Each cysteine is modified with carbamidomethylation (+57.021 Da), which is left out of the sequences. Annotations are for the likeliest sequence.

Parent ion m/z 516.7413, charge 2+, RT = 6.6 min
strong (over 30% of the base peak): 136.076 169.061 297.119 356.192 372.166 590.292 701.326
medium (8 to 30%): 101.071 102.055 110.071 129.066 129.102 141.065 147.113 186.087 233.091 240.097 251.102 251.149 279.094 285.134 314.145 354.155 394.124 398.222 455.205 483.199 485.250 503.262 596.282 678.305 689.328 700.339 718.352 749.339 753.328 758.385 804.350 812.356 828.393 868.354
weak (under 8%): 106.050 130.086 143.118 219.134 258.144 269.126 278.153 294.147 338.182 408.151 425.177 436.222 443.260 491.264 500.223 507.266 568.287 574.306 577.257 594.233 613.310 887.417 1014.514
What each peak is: Imm-Q at 101.071 | a1 at 102.055 | y1 at 106.050 | Imm-H at 110.071 | b2-H2O at 169.061 | y2 at 219.134 | b3-H2O at 297.119 | int(GQQ) at 314.145 | y3-H2O at 338.182 | int(SFH-H2O) at 354.155 | y3 at 356.192 | int(SFH) at 372.166 | b4-H2O at 425.177 | y4-H2O at 485.250 | int(QSFH) at 500.223 | y4 at 503.262 | y5 at 590.292 | y6-H2O at 700.339 | y6-NH3 at 701.326 | y6 at 718.352 | y7-H2O at 828.393
Interpretation: EGQQSFHLS
ID confidence: 99%
Next best: n/a
Modified residues: none
Formula: C44H65N13O16
Explained intensity: 43%

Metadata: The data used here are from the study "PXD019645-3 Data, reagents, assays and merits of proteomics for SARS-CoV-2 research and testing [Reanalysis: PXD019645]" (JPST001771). Sample details: material: cells. The digesting enzyme was trypsin. The data come from Orbitrap Fusion Lumos.